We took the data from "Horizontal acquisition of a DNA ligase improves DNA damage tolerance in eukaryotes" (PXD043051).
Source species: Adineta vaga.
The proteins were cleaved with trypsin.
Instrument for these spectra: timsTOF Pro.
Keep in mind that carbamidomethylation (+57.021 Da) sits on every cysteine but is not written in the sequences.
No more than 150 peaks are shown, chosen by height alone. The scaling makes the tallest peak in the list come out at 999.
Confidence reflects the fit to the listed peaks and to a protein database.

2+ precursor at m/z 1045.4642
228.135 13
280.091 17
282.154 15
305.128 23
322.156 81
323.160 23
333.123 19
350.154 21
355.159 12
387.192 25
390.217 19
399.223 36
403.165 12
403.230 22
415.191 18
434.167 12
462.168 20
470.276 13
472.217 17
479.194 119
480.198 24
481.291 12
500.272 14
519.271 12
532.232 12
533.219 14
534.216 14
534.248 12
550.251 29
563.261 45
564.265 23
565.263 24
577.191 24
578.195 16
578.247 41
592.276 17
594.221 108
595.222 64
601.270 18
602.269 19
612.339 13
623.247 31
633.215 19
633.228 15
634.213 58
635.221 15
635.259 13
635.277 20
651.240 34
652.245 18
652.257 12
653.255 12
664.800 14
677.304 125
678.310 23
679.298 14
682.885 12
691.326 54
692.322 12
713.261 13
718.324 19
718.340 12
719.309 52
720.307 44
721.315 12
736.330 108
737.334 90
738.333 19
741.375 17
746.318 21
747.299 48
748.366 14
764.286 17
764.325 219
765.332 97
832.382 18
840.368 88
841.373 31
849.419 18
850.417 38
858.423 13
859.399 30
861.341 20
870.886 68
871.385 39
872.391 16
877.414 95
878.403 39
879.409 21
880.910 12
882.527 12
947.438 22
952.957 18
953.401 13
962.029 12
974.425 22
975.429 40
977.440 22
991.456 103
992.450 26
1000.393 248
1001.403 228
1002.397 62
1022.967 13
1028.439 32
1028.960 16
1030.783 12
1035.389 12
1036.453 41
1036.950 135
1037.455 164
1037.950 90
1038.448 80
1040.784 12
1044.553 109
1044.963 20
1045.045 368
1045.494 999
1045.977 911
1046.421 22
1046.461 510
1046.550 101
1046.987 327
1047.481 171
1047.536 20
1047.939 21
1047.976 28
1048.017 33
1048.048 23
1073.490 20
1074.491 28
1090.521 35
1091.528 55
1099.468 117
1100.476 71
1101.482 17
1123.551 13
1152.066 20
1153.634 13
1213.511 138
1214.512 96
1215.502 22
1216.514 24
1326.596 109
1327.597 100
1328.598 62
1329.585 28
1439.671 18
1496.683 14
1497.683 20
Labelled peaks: 403.230 (y3); 563.261 (y4); 677.304 (y5); 840.368 (y6); 1000.393 (y7); 1099.468 (y8); 1213.511 (y9); 1326.596 (y10); 1439.671 (y11); 870.886 (y14++); 350.154 (b2); 479.194 (b3); 594.221 (b4); 651.240 (b5); 764.325 (b6); 877.414 (b7); 991.456 (b8); 1090.521 (b9); 633.228 (b5-H2O); 746.318 (b6-H2O); 859.399 (b7-H2O); 974.425 (b8-NH3); 1073.490 (b9-NH3); 322.156 (a2); 623.247 (a5); 736.330 (a6); 849.419 (a7); 1036.453 (precursor-H2O++); 1036.950 (precursor-NH3++); 228.135 (internal LN); 399.223 (internal DGIL); 323.160 (a2 isotope); 480.198 (b3 isotope); 564.265 (y4 isotope); 595.222 (b4 isotope); 652.245 (b5 isotope); 678.310 (y5 isotope); 737.334 (a6 isotope); 738.333 (a6 2nd isotope); 765.332 (b6 isotope); 841.373 (y6 isotope); 871.385 (y14++ isotope); 1001.403 (y7 isotope); 1037.455 (precursor-NH3++ isotope); 1037.950 (precursor-NH3++ 2nd isotope); 1038.448 (precursor-NH3++ 3rd isotope); 1100.476 (y8 isotope); 1101.482 (y8 2nd isotope); 1214.512 (y9 isotope); 1327.597 (y10 isotope); 1328.598 (y10 2nd isotope)
Candidate sequences:
* WYEDGILNVCYNCLDR 65%
* WYEDGIINVCYNCLDR 30%
I/L variants: identical fragment masses.
Neutral mass: 2088.914 Da